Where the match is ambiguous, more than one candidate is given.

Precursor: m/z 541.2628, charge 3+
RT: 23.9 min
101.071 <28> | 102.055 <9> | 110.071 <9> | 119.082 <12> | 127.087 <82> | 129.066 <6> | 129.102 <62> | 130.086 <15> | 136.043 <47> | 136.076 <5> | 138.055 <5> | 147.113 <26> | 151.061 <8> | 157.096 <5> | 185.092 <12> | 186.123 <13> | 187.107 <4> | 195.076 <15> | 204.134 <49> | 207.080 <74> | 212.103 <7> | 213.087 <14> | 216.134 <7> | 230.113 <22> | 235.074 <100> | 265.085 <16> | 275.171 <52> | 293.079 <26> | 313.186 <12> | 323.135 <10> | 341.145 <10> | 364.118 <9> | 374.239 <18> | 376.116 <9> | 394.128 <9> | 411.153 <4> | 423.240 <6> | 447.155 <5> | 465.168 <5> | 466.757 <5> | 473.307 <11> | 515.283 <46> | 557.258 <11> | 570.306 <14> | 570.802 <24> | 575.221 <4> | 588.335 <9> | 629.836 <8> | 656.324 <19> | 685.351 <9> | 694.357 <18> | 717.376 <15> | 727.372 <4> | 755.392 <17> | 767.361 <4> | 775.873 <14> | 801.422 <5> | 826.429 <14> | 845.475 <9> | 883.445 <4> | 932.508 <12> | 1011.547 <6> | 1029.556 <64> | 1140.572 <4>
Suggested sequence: AM[+31.9898]ETQPSKEDVVAGK [90%]
PTMs: dioxidation on M2; Monoisotopic mass: 1620.7665 Da; Share of listed intensity explained: 77%; Cleavages seen: 14 of 14; Species: Drosophila melanogaster; Order not fixed by the main ion series: none
Ion assignments: 101.071 Q immonium, 102.055 E immonium, 129.066 internal-AG, 129.102 y1-H2O, 130.086 y1-NH3, 147.113 y1, 157.096 internal-PS-CO, 185.092 internal-PS, 186.123 y2-H2O, 187.107 y2-NH3, 204.134 y2, 207.080 a2, 212.103 internal-TQ-H2O, 216.134 internal-SK, 230.113 internal-TQ, 235.074 b2, 265.085 internal-M[+31.9898]E-CO, 275.171 y3, 293.079 internal-M[+31.9898]E, 313.186 internal-PSK, 364.118 b3, 374.239 y4, 376.116 internal-M[+31.9898]ET-H2O, 394.128 internal-M[+31.9898]ET, 423.240 y8 2+, 447.155 b4-H2O, 465.168 b4, 466.757 y9 2+, 473.307 y5, 515.283 y10 2+, 557.258 internal-PSKED, 570.306 y11-H2O 2+, 570.802 y11-NH3 2+, 588.335 y6, 629.836 y12 2+, 656.324 internal-PSKEDV, 685.351 y13-H2O 2+, 694.357 y13 2+, 717.376 y7, 767.361 y14-NH3 2+, 775.873 y14 2+, 845.475 y8, 932.508 y9, 1011.547 y10-H2O, 1029.556 y10

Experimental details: Species sampled: Drosophila melanogaster. Enzyme used for proteolysis: trypsin. Spectra were acquired by HCD fragmentation; the instrument was Q Exactive.